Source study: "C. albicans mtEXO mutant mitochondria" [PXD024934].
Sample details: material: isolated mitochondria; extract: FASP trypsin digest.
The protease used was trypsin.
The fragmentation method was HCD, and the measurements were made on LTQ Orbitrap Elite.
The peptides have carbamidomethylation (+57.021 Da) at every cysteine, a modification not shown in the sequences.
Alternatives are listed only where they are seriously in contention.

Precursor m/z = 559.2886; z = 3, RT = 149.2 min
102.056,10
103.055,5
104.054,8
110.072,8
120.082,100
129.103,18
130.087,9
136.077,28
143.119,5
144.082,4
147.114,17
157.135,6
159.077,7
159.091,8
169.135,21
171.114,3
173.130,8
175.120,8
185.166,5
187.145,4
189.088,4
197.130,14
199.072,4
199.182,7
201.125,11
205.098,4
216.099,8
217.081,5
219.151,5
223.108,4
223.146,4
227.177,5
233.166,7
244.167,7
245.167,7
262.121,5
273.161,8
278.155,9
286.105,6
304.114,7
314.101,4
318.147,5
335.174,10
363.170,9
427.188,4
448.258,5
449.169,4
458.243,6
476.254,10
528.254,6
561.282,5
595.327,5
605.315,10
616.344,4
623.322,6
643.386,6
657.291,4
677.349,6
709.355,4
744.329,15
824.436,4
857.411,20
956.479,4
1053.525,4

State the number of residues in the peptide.
15 residues in total.

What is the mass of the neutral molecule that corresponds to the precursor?
1674.844 Da; that is (m/z − 1.00728) times 3.

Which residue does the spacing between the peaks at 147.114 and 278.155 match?
Measured gap 131.041 versus residue mass 131.040: a match to methionine (M).

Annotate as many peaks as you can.
102.056 is Imm-E | 104.054 is Imm-M | 120.082 is Imm-F | 129.103 is y1-H2O | 130.087 is y1-NH3 | 136.077 is Imm-Y | 147.114 is y1 | 159.077 is b2 | 169.135 is internal PV-CO | 173.130 is internal LS-CO | 189.088 is internal SE-CO | 197.130 is internal PV | 199.072 is internal SE-H2O | 201.125 is internal LS | 205.098 is internal GF | 216.099 is b3 | 217.081 is internal SE | 262.121 is internal GGF | 278.155 is y2 | 286.105 is internal SES-H2O | 304.114 is internal SES | 335.174 is a4 | 363.170 is b4 | 448.258 is a5 | 458.243 is b5-H2O | 476.254 is b5 | 528.254 is y4 | 595.327 is a6 | 605.315 is b6-H2O | 623.322 is b6 | 657.291 is y5 | 744.329 is y6 | 857.411 is y7 | 956.479 is y8 | 1053.525 is y9

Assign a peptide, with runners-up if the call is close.
TGGFLFPVLSESYMK, very strong, 99%

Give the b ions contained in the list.
b2, b3, b4, b5 and b6.

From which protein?
ATP-dependent RNA helicase DED1 (DED1, Q5A4E2), residues 237 to 251.

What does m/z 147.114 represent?
m/z 147.114 is due to y1, that is, the last residue (K), charge 1+.

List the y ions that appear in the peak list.
y1, y2, y4, y5, y6, y7, y8 and y9.